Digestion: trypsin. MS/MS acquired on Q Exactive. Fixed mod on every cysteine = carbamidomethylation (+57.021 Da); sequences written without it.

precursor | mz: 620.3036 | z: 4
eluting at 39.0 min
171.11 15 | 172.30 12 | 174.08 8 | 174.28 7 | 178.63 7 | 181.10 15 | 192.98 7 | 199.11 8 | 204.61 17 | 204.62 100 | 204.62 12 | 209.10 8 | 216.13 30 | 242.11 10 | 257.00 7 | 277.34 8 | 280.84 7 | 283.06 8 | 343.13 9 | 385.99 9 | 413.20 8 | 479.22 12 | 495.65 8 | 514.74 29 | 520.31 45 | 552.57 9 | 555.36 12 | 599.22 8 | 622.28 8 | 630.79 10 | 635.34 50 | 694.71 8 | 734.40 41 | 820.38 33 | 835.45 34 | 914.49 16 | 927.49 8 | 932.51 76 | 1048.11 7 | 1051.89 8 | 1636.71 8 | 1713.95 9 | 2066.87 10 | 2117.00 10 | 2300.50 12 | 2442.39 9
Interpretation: RGLMTTCHAMTASQPTVDGTSKK
Assignment confidence: 0.90
PTMs: only the fixed ones | Monoisotopic mass: 2477.1825 Da | Precursor mass error: +1.1 ppm | Matched intensity: 54% | Bonds covered: 9 of 22 | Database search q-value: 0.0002 | Order not shown by the fragments: R1-C7, M10-T11, A12-Q14, G19-K23
Annotation:
171.11 15 "int(GL)" | 172.30 12 "?" | 174.08 8 "?" | 174.28 7 "?" | 178.63 7 "?" | 181.10 15 "int(PT-H2O)" | 192.98 7 "?" | 199.11 8 "int(PT)" | 204.61 17 "?" | 204.62 100 "?" | 204.62 12 "?" | 209.10 8 "int(HA)" | 216.13 30 "int(SK)" | 242.11 10 "?" | 257.00 7 "?" | 277.34 8 "?" | 280.84 7 "?" | 283.06 8 "?" | 343.13 9 "?" | 385.99 9 "?" | 413.20 8 "int(PTVD)" | 479.22 12 "b8²⁺" | 495.65 8 "?" | 514.74 29 "b9²⁺" | 520.31 45 "y5" | 552.57 9 "?" | 555.36 12 "?" | 599.22 8 "?" | 622.28 8 "?" | 630.79 10 "b11²⁺" | 635.34 50 "y6" | 694.71 8 "?" | 734.40 41 "y7" | 820.38 33 "b7" | 835.45 34 "y8" | 914.49 16 "y9-H2O" | 927.49 8 "?" | 932.51 76 "y9" | 1048.11 7 "?" | 1051.89 8 "?" | 1636.71 8 "?" | 1713.95 9 "?" | 2066.87 10 "?" | 2117.00 10 "?" | 2300.50 12 "?" | 2442.39 9 "?"